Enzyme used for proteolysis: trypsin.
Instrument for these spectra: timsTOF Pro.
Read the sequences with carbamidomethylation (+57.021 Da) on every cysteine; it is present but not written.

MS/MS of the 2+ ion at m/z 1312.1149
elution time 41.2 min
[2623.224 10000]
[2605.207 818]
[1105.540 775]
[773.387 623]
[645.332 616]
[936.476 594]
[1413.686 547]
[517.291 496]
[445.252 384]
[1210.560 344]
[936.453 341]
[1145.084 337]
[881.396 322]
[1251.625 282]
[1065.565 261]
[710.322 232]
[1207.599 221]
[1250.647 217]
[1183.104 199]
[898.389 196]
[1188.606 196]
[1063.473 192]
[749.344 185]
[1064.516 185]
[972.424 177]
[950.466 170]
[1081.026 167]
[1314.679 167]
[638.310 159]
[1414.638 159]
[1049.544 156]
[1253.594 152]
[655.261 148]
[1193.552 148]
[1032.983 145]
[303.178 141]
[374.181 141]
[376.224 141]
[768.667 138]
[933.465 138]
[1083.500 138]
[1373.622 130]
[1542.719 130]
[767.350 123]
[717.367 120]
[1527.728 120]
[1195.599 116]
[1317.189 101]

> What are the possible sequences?
IMEVYMNSIEYGSGIYGAEAAAQR
Reliability: 99%

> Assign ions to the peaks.
- 303.18: y2
- 374.18: b3
- 445.25: y4
- 645.33: y6
- 749.34: b6-H2O
- 767.35: b6
- 773.39: y8
- 881.40: b7
- 936.45: y9
- 1049.54: y10
- 1210.56: b10
- 1373.62: b11
- 1413.69: y14
- 1542.72: y15
- 2623.22: precursor